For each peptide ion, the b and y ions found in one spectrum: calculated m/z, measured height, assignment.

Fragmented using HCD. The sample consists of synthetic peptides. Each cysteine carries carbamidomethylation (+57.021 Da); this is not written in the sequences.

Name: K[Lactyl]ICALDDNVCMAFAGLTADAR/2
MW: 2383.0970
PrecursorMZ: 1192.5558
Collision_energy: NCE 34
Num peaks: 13
175.119 22 y1
246.156 100 y2
314.207 32 b2
361.183 8 y3
432.220 6 y4
533.268 20 y5
646.352 3 y6
703.373 27 y7
774.410 20 y8
921.479 27 y9
992.516 21 y10
1123.556 11 y11
1610.701 10 b13

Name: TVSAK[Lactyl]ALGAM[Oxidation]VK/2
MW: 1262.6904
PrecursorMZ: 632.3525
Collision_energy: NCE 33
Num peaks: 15
147.113 38 y1
201.123 85 b2
246.181 15 y2
288.155 23 b3
359.193 48 b4
393.217 14 y3
453.260 25 y8(2+)
464.254 16 y4
521.275 76 y5
559.300 6 b11(2+)
634.359 65 y6
705.396 100 y7
905.512 41 y8
976.550 25 y9
1063.582 96 y10

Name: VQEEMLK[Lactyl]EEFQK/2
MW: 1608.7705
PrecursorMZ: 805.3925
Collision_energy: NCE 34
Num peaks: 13
147.113 54 y1
228.134 100 b2
275.171 18 y2
357.177 29 b3
422.240 36 y3
486.219 18 b4
551.282 39 y4
680.325 50 y5
880.441 68 y6
993.525 57 y7
1124.566 33 y8
1253.608 32 y9
1382.651 65 y10

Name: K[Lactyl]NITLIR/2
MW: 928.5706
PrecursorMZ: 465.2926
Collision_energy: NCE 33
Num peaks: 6
175.119 27 y1
288.203 12 y2
315.166 17 b2
401.287 12 y3
502.335 70 y4
615.419 100 y5

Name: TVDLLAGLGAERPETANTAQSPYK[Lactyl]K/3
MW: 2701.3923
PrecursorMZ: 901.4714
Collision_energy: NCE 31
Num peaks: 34
147.113 20 y1
201.123 50 b2
316.150 100 b3
347.229 23 y2
429.234 58 b4
510.292 13 y3
542.318 11 b5
607.345 46 y4
613.356 4 b6
647.362 1 b13(2+)
670.377 5 b7
694.377 36 y5
783.461 6 b8
822.436 7 y6
831.926 5 y14(2+)
893.473 21 y7
896.447 5 y15(2+)
931.966 15 y16(2+)
960.477 61 y17(2+)
994.520 1 y8
1017.019 6 y18(2+)
1045.529 42 y19(2+)
1081.048 73 y20(2+)
1108.563 15 y9
1137.590 24 y21(2+)
1179.600 1 y10
1194.132 7 y22(2+)
1196.663 2 b12
1251.645 30 y23(2+)
1280.648 2 y11
1301.180 1 y24(2+)
1409.691 2 y12
1506.743 2 y13
1809.934 1 b18

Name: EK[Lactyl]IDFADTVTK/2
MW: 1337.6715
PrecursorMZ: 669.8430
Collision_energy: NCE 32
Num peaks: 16
147.113 19 y1
248.160 36 y2
330.166 54 b2
347.229 17 y3
353.176 32 b5(2+)
391.208 7 y7(2+)
443.250 8 b3
448.277 22 y4
546.266 3 b9(2+)
563.304 25 y5
634.341 32 y6
781.409 59 y7
896.436 100 y8
1009.520 67 y9
1091.526 1 b9
1209.636 2 y10

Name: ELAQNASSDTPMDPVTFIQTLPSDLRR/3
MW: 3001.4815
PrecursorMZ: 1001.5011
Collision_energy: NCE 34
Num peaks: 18
175.119 16 y1
243.134 9 b2
280.169 3 y4(2+)
314.171 5 b3
444.304 6 y3
543.307 3 y9(2+)
723.907 5 y12(2+)
743.416 6 y6
821.967 100 y14(2+)
879.481 3 y15(2+)
916.401 3 b9
993.527 18 y17(2+)
1044.051 14 y18(2+)
1145.081 11 y20(2+)
1188.597 11 y21(2+)
1224.115 7 y22(2+)
1281.137 9 y23(2+)
1642.927 4 y14

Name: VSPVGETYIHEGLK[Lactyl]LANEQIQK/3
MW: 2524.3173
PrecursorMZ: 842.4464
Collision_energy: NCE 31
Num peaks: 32
147.113 100 y1
187.108 59 b2
275.171 31 y2
284.160 78 b3
388.255 22 y3
516.314 25 y4
569.293 5 b6
572.322 9 y9(2+)
645.357 35 y5
657.375 30 y11(2+)
670.341 46 b7
691.851 3 b13(2+)
721.896 1 y12(2+)
759.400 41 y6
790.426 45 y13(2+)
791.909 7 b14(2+)
830.437 49 y7
833.404 48 b8
848.451 44 b15(2+)
943.521 63 y8
946.488 41 b9
979.023 6 y16(2+)
1005.513 7 b18(2+)
1043.544 2 y17(2+)
1072.055 62 y18(2+)
1212.589 5 b11
1213.632 31 y21(2+)
1313.742 32 y11
1382.695 1 b13
1442.785 23 y12
1579.844 11 y13
1582.811 4 b14

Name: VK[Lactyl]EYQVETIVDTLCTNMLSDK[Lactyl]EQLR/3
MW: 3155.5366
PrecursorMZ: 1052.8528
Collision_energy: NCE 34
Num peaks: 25
175.119 48 y1
288.203 32 y2
300.192 36 b2
360.682 5 b5(2+)
416.262 18 y3
429.234 43 b3
474.243 10 y7(2+)
474.737 4 b7(2+)
525.261 8 b8(2+)
545.304 18 y4
581.803 9 b9(2+)
592.298 10 b4
720.356 32 b5
739.375 5 b12(2+)
745.420 45 y5
819.425 21 b6
860.447 27 y6
947.479 100 y7
948.467 53 b7
1049.515 21 b8
1060.563 55 y8
1162.599 11 b9
1191.604 24 y9
1305.647 32 y10
1406.694 38 y11

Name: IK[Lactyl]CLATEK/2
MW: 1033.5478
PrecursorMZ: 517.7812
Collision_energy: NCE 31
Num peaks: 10
147.113 100 y1
276.155 16 y2
314.207 9 b2
377.203 8 y3
444.728 2 b7(2+)
448.240 8 y4
561.324 5 y5
658.359 1 b5
721.355 1 y6
759.407 2 b6

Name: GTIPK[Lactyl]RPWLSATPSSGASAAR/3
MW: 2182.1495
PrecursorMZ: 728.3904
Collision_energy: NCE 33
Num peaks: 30
159.076 5 b2
159.092 5 imm(W)
175.119 15 y1
246.156 3 y2
369.213 2 b4
402.204 22 y9(2+)
404.225 4 y4
452.728 4 y10(2+)
475.262 3 y5
504.785 6 b8(2+)
532.284 7 y6
619.316 16 y7
706.348 23 y8
725.430 3 b6
803.401 100 y9
807.921 2 y16(2+)
822.483 3 b7
904.448 12 y10
907.979 2 y17(2+)
956.505 100 y18(2+)
975.485 5 y11
1008.562 10 b8
1013.047 5 y19(2+)
1062.517 8 y12
1121.647 3 b9
1175.601 2 y13
1208.679 2 b10
1279.716 4 b11
1380.763 12 b12
1458.734 6 y15

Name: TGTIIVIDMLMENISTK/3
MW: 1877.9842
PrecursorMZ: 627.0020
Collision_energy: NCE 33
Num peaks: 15
147.113 15 y1
159.076 6 b2
248.160 13 y2
260.124 11 b3
335.193 37 y3
373.208 17 b4
448.277 13 y4
486.292 22 b5
562.320 27 y5
585.361 25 b6
691.362 60 y6
822.403 100 y7
935.487 41 y8
1066.527 10 y9
1181.554 18 y10

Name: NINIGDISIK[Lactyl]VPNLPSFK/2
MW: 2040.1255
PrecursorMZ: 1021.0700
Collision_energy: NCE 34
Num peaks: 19
147.113 3 y1
228.134 52 b2
294.181 6 y2
342.177 36 b3
381.213 6 y3
455.261 11 b4
478.266 60 y4
591.350 10 y5
627.310 4 b6
705.393 3 y6
740.394 4 b7
802.446 100 y7
901.514 22 y8
1101.630 15 y9
1214.714 7 y10
1301.746 17 y11
1414.830 4 y12
1529.857 3 y13
1586.879 9 y14

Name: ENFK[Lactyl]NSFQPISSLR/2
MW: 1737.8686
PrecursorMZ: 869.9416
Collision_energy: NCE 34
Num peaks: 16
175.119 23 y1
244.093 30 b2
288.203 4 y2
375.235 12 y3
391.161 7 b3
462.267 25 y4
575.351 4 y5
591.277 3 b4
672.404 100 y6
792.352 3 b6
800.462 24 y7
947.531 26 y8
1034.563 42 y9
1148.606 76 y10
1348.722 25 y11
1495.790 5 y12